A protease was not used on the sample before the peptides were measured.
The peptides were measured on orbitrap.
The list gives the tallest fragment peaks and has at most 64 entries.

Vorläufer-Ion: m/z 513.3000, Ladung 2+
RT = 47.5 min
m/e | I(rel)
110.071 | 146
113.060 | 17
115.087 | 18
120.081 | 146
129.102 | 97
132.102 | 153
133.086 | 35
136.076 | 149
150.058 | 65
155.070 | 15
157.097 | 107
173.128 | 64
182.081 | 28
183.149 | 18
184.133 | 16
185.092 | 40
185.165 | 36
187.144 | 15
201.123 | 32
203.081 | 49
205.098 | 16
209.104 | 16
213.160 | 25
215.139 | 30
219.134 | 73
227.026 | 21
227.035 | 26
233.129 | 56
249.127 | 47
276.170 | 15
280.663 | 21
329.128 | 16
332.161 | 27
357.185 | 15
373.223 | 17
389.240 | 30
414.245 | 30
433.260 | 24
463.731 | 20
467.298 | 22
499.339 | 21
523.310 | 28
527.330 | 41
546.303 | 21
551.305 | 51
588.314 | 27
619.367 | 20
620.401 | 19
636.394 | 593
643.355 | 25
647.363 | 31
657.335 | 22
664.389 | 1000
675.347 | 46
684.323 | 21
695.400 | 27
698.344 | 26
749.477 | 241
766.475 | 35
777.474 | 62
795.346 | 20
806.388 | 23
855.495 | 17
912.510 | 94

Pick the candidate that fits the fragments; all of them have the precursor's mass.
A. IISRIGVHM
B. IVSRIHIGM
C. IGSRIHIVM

Choice C, IGSRIHIVM. Matches among the b and y ions: 2 for A, 3 for B and 9 for C.

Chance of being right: 0.99
Peak identities: 110.07 is H immonium; 150.06 is y1; 249.13 is y2; 389.24 is b7²⁺; 414.25 is b4; 499.34 is a5; 527.33 is b5; 636.39 is a6; 647.36 is b6-NH3; 664.39 is b6; 749.48 is a7; 777.47 is b7; 855.50 is y7; 912.51 is y8